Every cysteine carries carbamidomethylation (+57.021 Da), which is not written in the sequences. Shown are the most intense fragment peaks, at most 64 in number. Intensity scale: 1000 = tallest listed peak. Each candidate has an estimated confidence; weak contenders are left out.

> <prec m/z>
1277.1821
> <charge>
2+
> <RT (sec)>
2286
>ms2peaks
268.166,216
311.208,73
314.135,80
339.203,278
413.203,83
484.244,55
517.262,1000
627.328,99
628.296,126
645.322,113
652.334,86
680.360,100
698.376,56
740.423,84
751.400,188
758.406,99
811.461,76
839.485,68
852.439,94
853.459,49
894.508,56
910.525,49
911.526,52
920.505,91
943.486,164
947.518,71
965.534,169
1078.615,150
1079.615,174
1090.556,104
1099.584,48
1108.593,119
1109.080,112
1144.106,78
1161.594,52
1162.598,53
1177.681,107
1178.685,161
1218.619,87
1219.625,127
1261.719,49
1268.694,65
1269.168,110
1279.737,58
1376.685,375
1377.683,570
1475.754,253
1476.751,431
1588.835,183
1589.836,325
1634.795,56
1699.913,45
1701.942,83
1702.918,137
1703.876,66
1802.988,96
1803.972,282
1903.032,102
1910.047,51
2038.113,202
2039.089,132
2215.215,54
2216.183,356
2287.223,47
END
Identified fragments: 268.17 -> b3+, 311.21 -> a4+, 314.14 -> int. PSE, 339.20 -> b4+, 413.20 -> int. PSEV, 517.26 -> y5+, 628.30 -> y6-NH3+, 645.32 -> y6+, 652.33 -> b7+, 751.40 -> b8+, 758.41 -> y7+, 943.49 -> y9+, 947.52 -> b10-H2O+, 965.53 -> b10+, 1078.62 -> b11+, 1079.62 -> b11+ 13C, 1090.56 -> y10+, 1099.58 -> y22-NH3++, 1161.59 -> y11+, 1162.60 -> y11+ 13C, 1177.68 -> b12+, 1218.62 -> y12+, 1219.63 -> y12+ 13C, 1376.69 -> y14+, 1377.68 -> y14+ 13C, 1475.75 -> y15+, 1476.75 -> y15+ 13C, 1588.84 -> y16+, 1589.84 -> y16+ 13C
Top hit: APVAPSEVTLLVTGGAFGQLQPSEGK
Estimated probability: 99%
Modifications: none; Intensity explained: 63%; Bond coverage: 14 of 25; Observed mass: 2552.350 Da; Order not fixed by the main ion series: A1-V3, P5-E7, T9-L10, T13-G14, G18-Q19, P22-K26

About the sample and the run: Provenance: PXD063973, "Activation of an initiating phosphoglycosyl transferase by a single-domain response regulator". The analysed material came from Myxococcus xanthus DK 1622. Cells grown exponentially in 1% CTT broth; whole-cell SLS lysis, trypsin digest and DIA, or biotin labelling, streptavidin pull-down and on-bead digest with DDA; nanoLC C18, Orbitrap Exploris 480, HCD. Recorded for this sample: strain: DK1622 background; material: cells. The proteins underwent trypsin digestion. Precursors were fragmented using HCD; instrument: Orbitrap Exploris 480.